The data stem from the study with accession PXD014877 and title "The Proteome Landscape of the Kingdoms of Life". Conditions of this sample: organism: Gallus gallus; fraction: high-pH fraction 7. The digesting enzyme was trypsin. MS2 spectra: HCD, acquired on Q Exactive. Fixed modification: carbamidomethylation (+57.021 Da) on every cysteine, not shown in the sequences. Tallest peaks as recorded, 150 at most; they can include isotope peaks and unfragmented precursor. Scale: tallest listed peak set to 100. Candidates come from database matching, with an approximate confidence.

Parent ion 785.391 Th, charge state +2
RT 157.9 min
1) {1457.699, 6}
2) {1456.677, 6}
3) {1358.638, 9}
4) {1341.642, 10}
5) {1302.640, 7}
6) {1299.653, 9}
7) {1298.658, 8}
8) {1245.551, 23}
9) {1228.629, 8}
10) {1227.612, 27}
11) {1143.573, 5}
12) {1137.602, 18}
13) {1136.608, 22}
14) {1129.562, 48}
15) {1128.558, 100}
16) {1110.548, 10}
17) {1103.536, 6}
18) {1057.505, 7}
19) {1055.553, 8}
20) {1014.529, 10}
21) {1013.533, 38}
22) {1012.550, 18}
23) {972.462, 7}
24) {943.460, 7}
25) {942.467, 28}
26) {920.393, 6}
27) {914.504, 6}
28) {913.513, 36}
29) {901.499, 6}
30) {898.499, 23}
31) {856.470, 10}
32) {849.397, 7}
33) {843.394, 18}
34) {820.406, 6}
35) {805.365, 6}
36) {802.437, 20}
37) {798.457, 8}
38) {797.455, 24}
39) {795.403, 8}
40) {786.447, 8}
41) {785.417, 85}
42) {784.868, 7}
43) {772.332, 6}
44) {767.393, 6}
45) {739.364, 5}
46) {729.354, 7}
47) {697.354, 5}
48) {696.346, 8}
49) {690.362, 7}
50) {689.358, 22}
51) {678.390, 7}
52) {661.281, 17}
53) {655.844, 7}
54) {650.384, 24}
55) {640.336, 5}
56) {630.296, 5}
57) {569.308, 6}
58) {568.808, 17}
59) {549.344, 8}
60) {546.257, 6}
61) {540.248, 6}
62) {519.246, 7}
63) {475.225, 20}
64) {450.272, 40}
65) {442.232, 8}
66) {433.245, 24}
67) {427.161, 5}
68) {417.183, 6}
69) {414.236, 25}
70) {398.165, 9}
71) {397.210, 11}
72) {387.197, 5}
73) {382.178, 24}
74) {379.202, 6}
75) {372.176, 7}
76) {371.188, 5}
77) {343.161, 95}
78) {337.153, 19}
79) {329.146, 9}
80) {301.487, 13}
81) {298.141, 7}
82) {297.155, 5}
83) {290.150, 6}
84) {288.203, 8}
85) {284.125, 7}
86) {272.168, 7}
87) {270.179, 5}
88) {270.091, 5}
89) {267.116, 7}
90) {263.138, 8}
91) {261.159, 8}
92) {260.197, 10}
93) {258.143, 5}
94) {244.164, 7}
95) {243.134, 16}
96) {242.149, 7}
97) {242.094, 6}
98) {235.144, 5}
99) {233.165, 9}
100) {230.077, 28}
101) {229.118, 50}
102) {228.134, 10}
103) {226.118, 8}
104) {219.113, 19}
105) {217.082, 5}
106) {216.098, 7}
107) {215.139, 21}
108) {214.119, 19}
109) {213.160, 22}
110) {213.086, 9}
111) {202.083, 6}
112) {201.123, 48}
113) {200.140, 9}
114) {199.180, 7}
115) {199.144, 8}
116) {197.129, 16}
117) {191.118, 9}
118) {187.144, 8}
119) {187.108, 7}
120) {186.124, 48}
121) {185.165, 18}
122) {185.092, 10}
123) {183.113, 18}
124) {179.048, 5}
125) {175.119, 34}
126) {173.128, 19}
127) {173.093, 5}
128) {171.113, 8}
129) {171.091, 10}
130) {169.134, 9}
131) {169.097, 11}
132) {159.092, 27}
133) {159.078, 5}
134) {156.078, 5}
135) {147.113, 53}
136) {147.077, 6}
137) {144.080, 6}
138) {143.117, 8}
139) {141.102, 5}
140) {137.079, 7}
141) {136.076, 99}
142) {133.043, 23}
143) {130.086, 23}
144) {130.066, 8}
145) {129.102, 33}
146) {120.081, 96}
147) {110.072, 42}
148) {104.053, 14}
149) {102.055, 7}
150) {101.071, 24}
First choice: LDNVDDTFTVW(+3.99)IK
Probability correct: 0.90
Modified residues: oxidation to kynurenine on W11 | Cleavages seen: 12 of 12 | Protein's organism: Gallus gallus | Measured neutral mass: 1568.767 Da | Order not fixed by the main ion series: none
Labelled peaks:
1128.56 y(9)
120.08 F immonium
343.16 b(3)
147.11 y(1)
229.12 b(2)
1129.56 y(9) 13C
201.12 a(2)
450.27 y(3)
1013.53 y(8)
129.10 y(1)-H2O
1227.61 y(10)
159.09 W immonium
414.24 a(4)
797.46 y(6)
650.38 y(5)
433.25 y(3)-NH3
130.09 y(1)-NH3
898.50 y(7)
1014.53 y(8) 13C
1110.55 y(9)-H2O
260.20 y(2)
329.15 internal-DNV
442.23 b(4)
549.34 y(4)
798.46 y(6) 13C
920.39 b(8)
1456.68 y(12)